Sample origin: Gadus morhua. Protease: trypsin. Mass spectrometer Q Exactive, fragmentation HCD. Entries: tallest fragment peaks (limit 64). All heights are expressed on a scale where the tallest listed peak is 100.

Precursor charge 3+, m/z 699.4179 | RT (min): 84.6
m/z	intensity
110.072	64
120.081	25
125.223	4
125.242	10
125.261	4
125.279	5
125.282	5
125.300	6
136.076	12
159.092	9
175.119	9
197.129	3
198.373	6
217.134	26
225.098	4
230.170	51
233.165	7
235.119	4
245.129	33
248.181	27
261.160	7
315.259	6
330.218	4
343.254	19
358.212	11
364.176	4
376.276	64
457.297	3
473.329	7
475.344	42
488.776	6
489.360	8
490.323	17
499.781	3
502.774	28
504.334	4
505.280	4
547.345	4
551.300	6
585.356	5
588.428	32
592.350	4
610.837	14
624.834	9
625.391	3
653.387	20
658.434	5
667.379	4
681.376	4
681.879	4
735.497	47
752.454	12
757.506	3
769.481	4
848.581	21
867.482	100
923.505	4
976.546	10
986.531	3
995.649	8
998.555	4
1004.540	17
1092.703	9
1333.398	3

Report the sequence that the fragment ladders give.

Charge 3+ and m/z 699.4179 put the neutral mass of the precursor at 2095.232 Da.

The y series goes from the C-terminus, and its starting value is water plus a proton (19.018):
y1 376.276: +357.258 = K(+229.16)
y2 475.344: +99.068 = V
y3 588.428: +113.084 = L/I
y4 735.497: +147.069 = F
y5 848.581: +113.084 = L/I
y6 995.649: +147.068 = F
y7 1092.703: +97.054 = P
Remaining mass between the last y ion and MH+: 1003.54 = residues not identified by this step

Start at 1.007 (a proton) and follow the b series from the N-terminus:
b1 343.254: +342.247 = L/I with the terminal +229.16
b2 490.323: +147.069 = F
b3 653.387: +163.064 = Y
b4 752.454: +99.067 = V
b5 867.482: +115.028 = D
b6 1004.540: +137.058 = H

This spectrum was matched to [TMT6plex]-LFYVDHPFIFLVK[TMT6plex], which has a computed mass of 2095.228 Da. The steps do not tell L from I, so the letters chosen there are not shown by the ladders.

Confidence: 99%
Annotated peaks:
110.072 → H immonium
120.081 → F immonium
136.076 → Y immonium
217.134 → int. PF-CO
230.170 → intact tag
233.165 → int. FI-CO
235.119 → int. HP
245.129 → int. PF
261.160 → int. FI
315.259 → a1
343.254 → b1
358.212 → int. PFI
376.276 → y1
475.344 → y2
490.323 → b2
502.774 → b6 2+
505.280 → int. PFIF
551.300 → b7 2+
588.428 → y3
624.834 → b8 2+
625.391 → a3
653.387 → b3
681.376 → b9 2+
681.879 → b9 2+ iso1
735.497 → y4
752.454 → b4
848.581 → y5
867.482 → b5
976.546 → a6
986.531 → b6-H2O
995.649 → y6
1004.540 → b6
1092.703 → y7